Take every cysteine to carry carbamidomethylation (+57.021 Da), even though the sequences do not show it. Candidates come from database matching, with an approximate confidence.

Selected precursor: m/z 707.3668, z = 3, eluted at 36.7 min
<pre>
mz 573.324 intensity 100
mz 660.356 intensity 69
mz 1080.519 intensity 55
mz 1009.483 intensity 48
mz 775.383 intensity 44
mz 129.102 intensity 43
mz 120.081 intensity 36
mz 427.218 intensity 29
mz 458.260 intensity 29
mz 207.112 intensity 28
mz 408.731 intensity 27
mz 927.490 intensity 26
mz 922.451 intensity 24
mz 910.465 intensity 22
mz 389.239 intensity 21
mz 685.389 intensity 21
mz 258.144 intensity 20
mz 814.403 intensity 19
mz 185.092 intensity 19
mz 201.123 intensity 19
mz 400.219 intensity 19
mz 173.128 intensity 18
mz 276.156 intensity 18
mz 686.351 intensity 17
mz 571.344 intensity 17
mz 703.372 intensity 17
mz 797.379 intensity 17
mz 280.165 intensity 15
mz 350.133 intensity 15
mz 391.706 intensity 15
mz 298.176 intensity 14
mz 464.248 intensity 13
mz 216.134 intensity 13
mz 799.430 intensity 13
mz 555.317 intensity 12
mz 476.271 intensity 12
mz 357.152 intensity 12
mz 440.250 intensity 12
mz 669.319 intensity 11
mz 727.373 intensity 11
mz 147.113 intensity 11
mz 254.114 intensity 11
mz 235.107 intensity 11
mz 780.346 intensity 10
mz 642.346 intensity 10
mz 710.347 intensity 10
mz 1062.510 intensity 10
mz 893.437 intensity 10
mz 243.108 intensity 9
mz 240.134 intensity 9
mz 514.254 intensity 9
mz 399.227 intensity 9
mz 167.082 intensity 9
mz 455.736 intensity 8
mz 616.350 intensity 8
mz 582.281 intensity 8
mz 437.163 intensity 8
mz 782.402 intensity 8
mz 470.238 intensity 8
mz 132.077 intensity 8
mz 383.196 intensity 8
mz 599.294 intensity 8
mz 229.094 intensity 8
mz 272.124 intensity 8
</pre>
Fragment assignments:
| m/z | ion |
|---|---|
| 147.113 | y1 +K |
| 276.156 | y2 +E |
| 389.239 | y3 +L |
| 476.271 | y4 +S |
| 573.324 | y5 +P |
| 660.356 | y6 +S |
| 775.383 | y7 +D |
| 922.451 | y8 +F |
| 1009.483 | y9 +S |
| 1080.519 | y10 +A |
| 201.123 | b2 +LS |
| 458.260 | b4 +KE |
| 571.344 | b5 +L |
| 685.389 | b6 +N |
| 799.430 | b7 +N |
| 400.219 | b7²⁺ |
| 927.490 | b8 +Q |
| 464.248 | b8²⁺ |
| 129.102 | y1-H2O |
| 258.144 | y2-H2O |
| 555.317 | y5-H2O |
| 642.346 | y6-H2O |
| 1062.510 | y10-H2O |
| 440.250 | b4-H2O |
| 782.402 | b7-NH3 |
| 391.706 | b7-NH3²⁺ |
| 910.465 | b8-NH3 |
| 455.736 | b8-NH3²⁺ |
| 814.403 | b15-NH3²⁺ |
| 173.128 | a2 |
| 167.082 | SP-H2O internal |
| 185.092 | SP internal |
| 207.112 | SF-CO internal |
| 216.134 | SK internal |
| 229.094 | NN internal |
| 235.107 | SF internal |
| 243.108 | NQ internal |
| 254.114 | SPS-H2O internal |
| 272.124 | SPS internal |
| 280.165 | PSL-H2O internal |
| 298.176 | PSL internal |
| 350.133 | SFD internal |
| 357.152 | NNQ internal |
| 427.218 | PSLE internal |
| 437.163 | SFDS internal |
| 470.238 | LNNQ internal |
| 120.081 | imm. F |
Ranking: {"LSKELNNQIASFDSPSLEK": "secure, 99%"}
Modified residues: none | Formula: C92H150N24O33 | Calculated mass: 2119.0797 Da | Error: -0.5 ppm | Matched intensity: 84% | Bonds covered: 16 of 18 | Order not fixed by the main ion series: L1-S2, K3-E4

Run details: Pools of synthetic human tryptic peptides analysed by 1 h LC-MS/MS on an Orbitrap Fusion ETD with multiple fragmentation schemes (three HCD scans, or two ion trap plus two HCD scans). Conditions of this sample: run type: standard. Fragmentation method: HCD. Origin: chemical peptide synthesis.